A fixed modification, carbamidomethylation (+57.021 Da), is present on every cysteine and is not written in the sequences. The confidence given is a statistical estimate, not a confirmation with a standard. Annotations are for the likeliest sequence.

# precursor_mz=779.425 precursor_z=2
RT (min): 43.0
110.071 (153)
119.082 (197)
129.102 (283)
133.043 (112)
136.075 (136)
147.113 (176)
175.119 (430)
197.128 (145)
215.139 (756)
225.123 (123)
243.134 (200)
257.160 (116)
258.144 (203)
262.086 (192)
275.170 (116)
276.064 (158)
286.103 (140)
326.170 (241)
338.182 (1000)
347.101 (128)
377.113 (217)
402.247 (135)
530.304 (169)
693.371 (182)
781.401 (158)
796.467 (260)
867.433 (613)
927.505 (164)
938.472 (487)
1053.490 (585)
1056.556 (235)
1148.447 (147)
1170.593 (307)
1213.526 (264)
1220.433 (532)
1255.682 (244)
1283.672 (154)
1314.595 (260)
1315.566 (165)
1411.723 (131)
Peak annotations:
147.113	y1
275.170	y2
796.467	b7
927.505	b8
1056.556	b9
1170.593	b10
1283.672	b11
1411.723	b12
129.102	y1-H2O
257.160	y2-H2O
258.144	y2-NH3
1255.682	a11
Possible peptides:
- VIRNELAMENLQK [high, 99%]
Explained intensity: 23%
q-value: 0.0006
Protein: Uncharacterized protein (DPMN_138165, A0A9D4G6M0)
Observed mass: 1556.835 Da
Stretches of unproven order: V1-A7

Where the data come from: Sample species: Dreissena polymorpha. Enzyme: trypsin. MS/MS acquired on Q Exactive HF.